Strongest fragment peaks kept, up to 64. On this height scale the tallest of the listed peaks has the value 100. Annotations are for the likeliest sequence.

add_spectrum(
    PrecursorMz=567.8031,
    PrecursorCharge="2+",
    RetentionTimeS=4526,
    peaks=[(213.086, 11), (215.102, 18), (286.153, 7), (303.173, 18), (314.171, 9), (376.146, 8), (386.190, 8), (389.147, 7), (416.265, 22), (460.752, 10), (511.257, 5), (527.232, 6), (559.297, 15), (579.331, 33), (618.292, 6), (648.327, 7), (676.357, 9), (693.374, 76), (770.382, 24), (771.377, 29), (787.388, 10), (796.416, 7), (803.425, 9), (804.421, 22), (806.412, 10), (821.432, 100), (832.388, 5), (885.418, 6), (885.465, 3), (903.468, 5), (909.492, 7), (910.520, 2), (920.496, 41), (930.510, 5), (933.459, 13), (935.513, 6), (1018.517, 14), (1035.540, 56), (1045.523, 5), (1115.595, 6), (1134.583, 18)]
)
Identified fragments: y2 303.173 | y3 416.265 | y4 579.331 | y5 693.374 | y6 821.432 | y7 920.496 | y7^2 460.752 | y8 1035.540 | b2 215.102 | b3 314.171 | y2-17 286.153 | y7-17 903.468
Candidates, best first: {"VDVQNYLQR": 0.99}
Modified residues: none | Chemical formula: C49H79N15O16 | Precursor error: +7.7 ppm | Share of listed intensity explained: 58% | Backbone bonds with an ion: 7 of 8 | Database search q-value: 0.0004 | Order not shown by the fragments: Q8-R9

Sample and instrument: Biological source: Xenopus laevis. Conditions of this sample: material: chromatin immunoprecipitate from sperm nuclei replicated in egg extract; extract: formaldehyde cross-linked chromatin immunoprecipitation, in-gel tryptic digest. Digest: trypsin. Note that the instrument was TripleTOF 4600.